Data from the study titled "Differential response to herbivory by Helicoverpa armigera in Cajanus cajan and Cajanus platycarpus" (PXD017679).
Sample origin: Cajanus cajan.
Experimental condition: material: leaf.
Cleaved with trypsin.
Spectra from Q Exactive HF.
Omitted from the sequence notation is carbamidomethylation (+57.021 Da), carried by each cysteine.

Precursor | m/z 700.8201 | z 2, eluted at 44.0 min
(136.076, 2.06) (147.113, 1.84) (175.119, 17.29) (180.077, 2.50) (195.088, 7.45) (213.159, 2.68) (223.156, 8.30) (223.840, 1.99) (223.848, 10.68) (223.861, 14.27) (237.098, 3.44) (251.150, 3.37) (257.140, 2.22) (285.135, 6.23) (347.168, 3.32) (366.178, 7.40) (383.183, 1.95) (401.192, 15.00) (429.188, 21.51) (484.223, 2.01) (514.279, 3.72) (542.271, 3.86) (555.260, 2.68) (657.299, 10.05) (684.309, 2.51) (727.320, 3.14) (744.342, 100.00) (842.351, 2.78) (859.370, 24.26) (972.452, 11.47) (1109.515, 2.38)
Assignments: immonium Y (136.076), y1 (175.119), int HG (195.088), int HI-CO (223.156), int HI (251.150), int FH-CO (257.140), int FH (285.135), y3 (347.168), int HID (366.178), a4 (401.192), b4 (429.188), y4 (484.223), a5 (514.279), b5 (542.271), y9 2+ (555.260), b6 (657.299), y6-NH3 (727.320), y6 (744.342), y7 (859.370), y8 (972.452), y9 (1109.515)
Sequences that fit:
1) SGFHIDPYHGDR (prob. 0.99)
Modified residues: none
Intensity explained: 85%
Backbone bonds with an ion: 7 of 11
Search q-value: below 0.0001
Source protein: Sucrose synthase (KK1_004072, A0A151SSH8)
Residues: 706-717
Observed mass: 1399.626 Da
Order not fixed by the main ion series: S1-F3, P7-Y8, G10-D11